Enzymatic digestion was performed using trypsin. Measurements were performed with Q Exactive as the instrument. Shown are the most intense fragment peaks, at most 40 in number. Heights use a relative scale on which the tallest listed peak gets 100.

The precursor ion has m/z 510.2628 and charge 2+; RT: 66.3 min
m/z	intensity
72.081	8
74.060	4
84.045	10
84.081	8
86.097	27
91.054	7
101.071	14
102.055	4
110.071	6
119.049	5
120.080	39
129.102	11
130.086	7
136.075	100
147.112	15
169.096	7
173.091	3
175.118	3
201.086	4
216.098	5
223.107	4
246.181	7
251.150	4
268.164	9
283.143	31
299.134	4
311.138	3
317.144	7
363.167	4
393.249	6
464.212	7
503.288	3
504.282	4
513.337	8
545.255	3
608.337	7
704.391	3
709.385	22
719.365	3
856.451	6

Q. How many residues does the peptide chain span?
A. Peptide length = 8 residues.

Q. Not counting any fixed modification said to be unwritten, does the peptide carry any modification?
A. None.

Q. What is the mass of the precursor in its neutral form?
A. With 1.00728 as the proton mass, (m/z − 1.00728) × 2 = 1018.511 Da.

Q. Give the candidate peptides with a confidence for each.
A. YFTSQFVK, probability 99%

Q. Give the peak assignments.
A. Imm-Y = 136.075 | Imm-F = 120.080 | a2 = 283.143 | y6 = 709.385 | y1 = 147.112 | Imm-Q = 101.071 | y1-H2O = 129.102 | Imm-Q-NH3 = 84.045 | Imm-K-NH3 = 84.081 | Imm-V = 72.081 | y1-NH3 = 130.086 | int(TSQ) = 317.144 | y5 = 608.337 | y2 = 246.181 | int(FTSQ) = 464.212 | y7 = 856.451 | y3 = 393.249 | int(SQ) = 216.098 | int(SQF) = 363.167 | int(TSQ-H2O) = 299.134 | Imm-T = 74.060 | y4-NH3 = 504.282 | b2 = 311.138

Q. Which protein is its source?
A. Uncharacterized protein (MEDL_51380, A0A8S3UDI1), residues 677 to 684.

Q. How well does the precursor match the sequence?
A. Calculation gives m/z 510.2635, hence an error of -1.3 ppm.